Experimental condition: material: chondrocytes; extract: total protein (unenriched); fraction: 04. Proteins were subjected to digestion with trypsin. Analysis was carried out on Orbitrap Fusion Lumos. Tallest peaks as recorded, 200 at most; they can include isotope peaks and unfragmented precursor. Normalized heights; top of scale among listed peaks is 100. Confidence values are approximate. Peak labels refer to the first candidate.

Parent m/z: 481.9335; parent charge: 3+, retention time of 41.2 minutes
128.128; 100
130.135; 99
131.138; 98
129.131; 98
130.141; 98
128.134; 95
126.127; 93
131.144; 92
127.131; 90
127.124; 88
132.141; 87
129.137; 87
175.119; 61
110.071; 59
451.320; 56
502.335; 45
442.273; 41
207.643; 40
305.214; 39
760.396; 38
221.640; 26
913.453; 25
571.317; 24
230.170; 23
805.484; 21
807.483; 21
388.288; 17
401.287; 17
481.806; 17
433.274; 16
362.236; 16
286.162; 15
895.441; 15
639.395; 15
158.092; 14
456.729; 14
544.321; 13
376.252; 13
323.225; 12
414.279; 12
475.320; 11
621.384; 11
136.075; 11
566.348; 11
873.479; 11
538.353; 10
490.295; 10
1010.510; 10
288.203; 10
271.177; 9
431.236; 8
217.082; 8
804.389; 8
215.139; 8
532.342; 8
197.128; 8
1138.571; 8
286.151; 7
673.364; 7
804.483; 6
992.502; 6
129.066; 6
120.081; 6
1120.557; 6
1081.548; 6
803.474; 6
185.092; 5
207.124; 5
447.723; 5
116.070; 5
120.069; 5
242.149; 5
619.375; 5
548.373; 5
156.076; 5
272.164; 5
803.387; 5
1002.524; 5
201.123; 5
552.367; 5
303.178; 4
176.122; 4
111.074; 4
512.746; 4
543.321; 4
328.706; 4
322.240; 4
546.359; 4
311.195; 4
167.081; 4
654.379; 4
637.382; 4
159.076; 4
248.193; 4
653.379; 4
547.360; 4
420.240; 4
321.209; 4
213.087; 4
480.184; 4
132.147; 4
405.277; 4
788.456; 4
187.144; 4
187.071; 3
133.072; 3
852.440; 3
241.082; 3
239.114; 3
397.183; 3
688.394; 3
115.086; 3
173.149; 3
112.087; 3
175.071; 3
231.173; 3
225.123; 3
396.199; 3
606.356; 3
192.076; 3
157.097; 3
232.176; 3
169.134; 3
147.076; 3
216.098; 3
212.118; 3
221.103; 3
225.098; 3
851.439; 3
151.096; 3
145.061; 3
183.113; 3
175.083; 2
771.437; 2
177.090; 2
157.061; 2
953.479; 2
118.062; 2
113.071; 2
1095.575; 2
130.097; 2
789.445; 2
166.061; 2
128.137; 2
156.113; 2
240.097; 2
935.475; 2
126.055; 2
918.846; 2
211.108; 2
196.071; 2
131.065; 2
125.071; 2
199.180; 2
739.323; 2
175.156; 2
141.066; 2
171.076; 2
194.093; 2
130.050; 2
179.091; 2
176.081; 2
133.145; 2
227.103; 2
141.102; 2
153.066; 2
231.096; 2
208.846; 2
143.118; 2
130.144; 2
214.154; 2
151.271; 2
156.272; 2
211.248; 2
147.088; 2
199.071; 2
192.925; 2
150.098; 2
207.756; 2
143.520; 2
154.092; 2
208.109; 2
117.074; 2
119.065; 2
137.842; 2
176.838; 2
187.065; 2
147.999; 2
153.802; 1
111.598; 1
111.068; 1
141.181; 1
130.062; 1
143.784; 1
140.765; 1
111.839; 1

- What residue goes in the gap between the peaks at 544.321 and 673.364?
  gap=129.043; residue=glutamate (E); residue mass=129.043

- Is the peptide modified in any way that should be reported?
  Yes, it has a TMTpro tag on the N-terminus.

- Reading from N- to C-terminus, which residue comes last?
  Arginine, R.

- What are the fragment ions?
  y1 +R = 175.119 | y2 +Q = 303.178 | y3 +Q = 431.236 | y4 +L = 544.321 | y5 +E = 673.364 | y6 +S = 760.396 | y7 +I = 873.479 | y8 +E = 1002.524 | b1 +(tmtpro)-H = 442.273 | b1 2+ = 221.640 | b2 +E = 571.317 | b2 2+ = 286.162 | b4 +IS = 771.437 | y1-NH3 = 158.092 | y2-NH3 = 286.151 | a1 = 414.279 | a2 = 543.321 | imm H = 110.071 | imm R-NH3 = 112.087 | whole tag = 305.214 | reporter = 126.127 | reporter = 127.124 | reporter = 127.131 | reporter = 128.128 | reporter = 128.134 | reporter = 128.137 | reporter = 129.131 | reporter = 129.137 | reporter = 130.135 | reporter = 130.141 | reporter = 130.144 | reporter = 131.138 | reporter = 131.144 | reporter = 132.141 | reporter = 132.147 | reporter = 133.145 | imm H iso1 = 111.074 | y1 iso1 = 176.122

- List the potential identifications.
  (tmtpro)-HEISELQQR
Assignment confidence: confident, 99%

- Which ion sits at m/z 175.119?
  The ion y1 gives the peak at m/z 175.119; it corresponds to the last residue (R), charge 1+.

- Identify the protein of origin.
  TATA element modulatory factor (Tmf1, B9EKI3), residues 739 to 747.